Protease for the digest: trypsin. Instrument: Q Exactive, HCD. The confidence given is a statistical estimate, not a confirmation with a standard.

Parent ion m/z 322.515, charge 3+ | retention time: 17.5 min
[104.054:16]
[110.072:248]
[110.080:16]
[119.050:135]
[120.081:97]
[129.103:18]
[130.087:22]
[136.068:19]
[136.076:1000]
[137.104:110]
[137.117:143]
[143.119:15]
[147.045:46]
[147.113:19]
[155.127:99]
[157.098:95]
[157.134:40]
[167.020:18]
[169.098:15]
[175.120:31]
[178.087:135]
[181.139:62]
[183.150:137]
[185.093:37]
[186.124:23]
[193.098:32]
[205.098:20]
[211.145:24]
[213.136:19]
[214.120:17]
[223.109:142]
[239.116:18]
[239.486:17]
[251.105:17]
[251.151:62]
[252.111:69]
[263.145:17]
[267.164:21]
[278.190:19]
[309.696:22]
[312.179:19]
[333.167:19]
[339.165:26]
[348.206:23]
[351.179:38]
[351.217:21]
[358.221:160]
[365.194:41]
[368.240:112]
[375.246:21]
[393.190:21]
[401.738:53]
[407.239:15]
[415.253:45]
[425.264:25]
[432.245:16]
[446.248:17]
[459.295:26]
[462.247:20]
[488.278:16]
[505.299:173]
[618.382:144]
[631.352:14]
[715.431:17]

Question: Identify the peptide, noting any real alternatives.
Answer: YSPLHNVK(+8) (0.99)

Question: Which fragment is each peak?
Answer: 136.076: imm Y; 110.072: imm H; 505.299: y4; 358.221: y6 2+; 618.382: y5; 137.117: y1-H2O; 223.109: a2; 183.150: int PL-CO; 368.240: y3; 155.127: y1; 157.098: int SP-CO; 252.111: int HN; 251.151: int LH; 401.738: y7 2+; 365.194: int LHN; 351.179: int HNV; 185.093: int SP; 211.145: int PL; 348.206: int PLH; 186.124: int NV-CO; 309.696: y5 2+; 351.217: y3-NH3; 462.247: int PLHN; 251.105: b2; 715.431: y6; 214.120: int NV; 488.278: y4-NH3

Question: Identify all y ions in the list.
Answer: y1, y3, y4, y5, y6 and y7.

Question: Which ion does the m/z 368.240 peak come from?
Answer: The m/z 368.240 peak is y3, meaning the last 3 residues (NVK), charge 1+.